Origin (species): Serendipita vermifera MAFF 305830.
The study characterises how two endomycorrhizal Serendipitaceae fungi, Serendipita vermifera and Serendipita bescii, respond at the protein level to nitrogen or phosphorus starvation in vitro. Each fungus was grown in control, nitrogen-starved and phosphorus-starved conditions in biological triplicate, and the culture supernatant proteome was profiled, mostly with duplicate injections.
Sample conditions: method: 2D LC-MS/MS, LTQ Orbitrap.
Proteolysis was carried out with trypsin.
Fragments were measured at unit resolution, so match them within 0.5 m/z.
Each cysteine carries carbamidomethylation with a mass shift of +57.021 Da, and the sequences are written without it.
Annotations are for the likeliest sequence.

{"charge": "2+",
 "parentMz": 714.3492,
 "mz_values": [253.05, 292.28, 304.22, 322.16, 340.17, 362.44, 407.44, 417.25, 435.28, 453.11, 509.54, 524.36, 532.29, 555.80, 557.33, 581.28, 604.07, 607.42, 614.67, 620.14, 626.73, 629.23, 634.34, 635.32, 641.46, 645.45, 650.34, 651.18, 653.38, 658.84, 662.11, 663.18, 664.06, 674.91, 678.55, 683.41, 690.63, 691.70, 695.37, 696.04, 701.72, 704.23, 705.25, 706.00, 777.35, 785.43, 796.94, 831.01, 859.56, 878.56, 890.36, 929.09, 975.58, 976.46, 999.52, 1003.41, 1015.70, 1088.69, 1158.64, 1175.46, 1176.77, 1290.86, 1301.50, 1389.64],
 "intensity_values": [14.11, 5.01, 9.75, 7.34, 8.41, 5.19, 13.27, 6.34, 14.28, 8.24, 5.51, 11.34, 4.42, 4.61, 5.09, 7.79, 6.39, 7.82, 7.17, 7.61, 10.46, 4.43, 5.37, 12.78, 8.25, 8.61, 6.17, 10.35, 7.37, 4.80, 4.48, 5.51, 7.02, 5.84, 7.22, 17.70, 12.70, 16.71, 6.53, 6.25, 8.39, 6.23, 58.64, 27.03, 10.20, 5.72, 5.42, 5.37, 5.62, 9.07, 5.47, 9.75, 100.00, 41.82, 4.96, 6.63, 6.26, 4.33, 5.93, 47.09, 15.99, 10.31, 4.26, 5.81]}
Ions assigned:
253.05 → b2
322.16 → b3-H2O
340.17 → b3
407.44 → y3
435.28 → b4-H2O
453.11 → b4
532.29 → b5-H2O
607.42 → y5
651.18 → b6
704.23 → b7-H2O
705.25 → p-H2O++
777.35 → y7
878.56 → y8
975.58 → y9
976.46 → y9 isotope
1003.41 → b10-H2O
1088.69 → y10
1158.64 → y11-NH3
1175.46 → y11
1290.86 → y12
Interpretation: HDSIPTAVAEMTR, probability 99%
Theoretical neutral mass: 1426.6875 Da
Precursor error: -2.5 ppm
Bond coverage: 8 of 12
Measured neutral mass: 1426.684 Da